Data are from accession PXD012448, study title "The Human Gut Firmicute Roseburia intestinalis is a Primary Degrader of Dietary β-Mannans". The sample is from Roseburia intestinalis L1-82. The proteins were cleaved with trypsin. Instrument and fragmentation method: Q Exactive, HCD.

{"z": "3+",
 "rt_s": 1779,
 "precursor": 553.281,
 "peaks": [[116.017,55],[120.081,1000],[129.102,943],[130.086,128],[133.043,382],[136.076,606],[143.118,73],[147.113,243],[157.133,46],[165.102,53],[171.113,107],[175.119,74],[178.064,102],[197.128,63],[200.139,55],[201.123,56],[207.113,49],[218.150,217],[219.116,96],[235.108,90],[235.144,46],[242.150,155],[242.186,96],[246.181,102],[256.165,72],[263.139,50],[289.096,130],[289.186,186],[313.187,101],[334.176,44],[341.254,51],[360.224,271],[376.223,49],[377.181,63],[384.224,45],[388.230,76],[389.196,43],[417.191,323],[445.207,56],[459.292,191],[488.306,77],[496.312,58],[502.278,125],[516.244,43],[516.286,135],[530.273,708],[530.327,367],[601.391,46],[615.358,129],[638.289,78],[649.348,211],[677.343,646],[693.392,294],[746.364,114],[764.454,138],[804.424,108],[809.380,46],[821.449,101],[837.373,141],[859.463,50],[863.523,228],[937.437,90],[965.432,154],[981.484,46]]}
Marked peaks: 120.081 [imm F] | 129.102 [y1-H2O] | 530.273 [b4] | 677.343 [b5] | 136.076 [imm Y] | 133.043 [imm C(cam)] | 530.327 [y6] | 417.191 [b3] | 693.392 [y7] | 360.224 [y4] | 147.113 [y1] | 218.150 [y2] | 649.348 [a5] | 459.292 [y5] | 289.186 [y3] | 242.150 [internal-AVA] | 965.432 [b7] | 837.373 [b6] | 289.096 [internal-C(+57.02)Q] | 130.086 [y1-NH3] | 502.278 [a4] | 804.424 [y8-NH3] | 171.113 [internal-AV] | 313.187 [internal-AVAA] | 821.449 [y8] | 937.437 [a7] | 235.108 [internal-YA] | 143.118 [internal-AV-CO] | 201.123 [y2-NH3] | 200.139 [y2-H2O] | 207.113 [internal-YA-CO] | 809.380 [a6] | 981.484 [y9] | 334.176 [internal-YAV] | 389.196 [a3]
Peptide: RMELFC(+57.02)QYAVAAAK
Chance of being right: 99%
Not ruled out: n/a
Elemental formula: C73H116N20O20S2; Calculated mass: 1656.8116 Da; Bond coverage: 11 of 13; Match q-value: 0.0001; Source protein: 3-oxoacyl-[acyl-carrier-protein] synthase 2 (fabF, A0AAQ2Z629); Location: 69-82; Species: Roseburia intestinalis; Precursor neutral mass: 1656.821 Da; Residues the ladder does not order: R1-E3